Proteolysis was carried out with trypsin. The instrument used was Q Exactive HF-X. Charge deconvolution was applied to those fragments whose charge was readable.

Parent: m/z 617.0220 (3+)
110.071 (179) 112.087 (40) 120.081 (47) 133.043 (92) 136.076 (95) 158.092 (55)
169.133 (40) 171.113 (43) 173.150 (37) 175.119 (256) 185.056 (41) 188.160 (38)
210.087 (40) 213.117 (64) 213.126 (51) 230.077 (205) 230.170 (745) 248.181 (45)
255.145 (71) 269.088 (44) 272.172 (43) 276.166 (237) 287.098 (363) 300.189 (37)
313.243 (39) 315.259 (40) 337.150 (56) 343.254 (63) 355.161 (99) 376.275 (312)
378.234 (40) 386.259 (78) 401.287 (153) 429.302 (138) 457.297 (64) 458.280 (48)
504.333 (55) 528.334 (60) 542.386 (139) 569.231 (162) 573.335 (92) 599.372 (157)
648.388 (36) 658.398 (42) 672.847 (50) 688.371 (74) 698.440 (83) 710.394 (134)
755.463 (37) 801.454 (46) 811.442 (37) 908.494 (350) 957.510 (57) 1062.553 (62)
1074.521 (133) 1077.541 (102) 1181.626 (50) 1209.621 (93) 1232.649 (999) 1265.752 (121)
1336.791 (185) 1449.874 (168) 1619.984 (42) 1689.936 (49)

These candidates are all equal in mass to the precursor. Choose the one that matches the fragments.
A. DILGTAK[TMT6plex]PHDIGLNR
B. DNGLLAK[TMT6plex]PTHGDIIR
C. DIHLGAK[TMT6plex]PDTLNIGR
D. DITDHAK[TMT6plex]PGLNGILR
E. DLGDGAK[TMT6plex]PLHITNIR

B, which is DNGLLAK[TMT6plex]PTHGDIIR.

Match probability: 99%
Fragment matches:
| m/z | ion |
|---|---|
| 175.12 | y(1) +R |
| 401.29 | y(3) +II |
| 573.34 | y(5) +GD |
| 710.39 | y(6) +H |
| 811.44 | y(7) +T |
| 908.49 | y(8) +P |
| 1265.75 | y(9) +K[TMT6plex] |
| 1336.79 | y(10) +A |
| 1449.87 | y(11) +L |
| 1619.98 | y(13) +GL |
| 230.08 | b(2) +DN |
| 287.10 | b(3) +G |
| 158.09 | y(1)-NH3 |
| 269.09 | b(3)-H2O |
| 542.39 | internal LAK[TMT6plex] |
| 110.07 | imm H |
| 112.09 | imm R-NH3 |
| 230.17 | whole tag |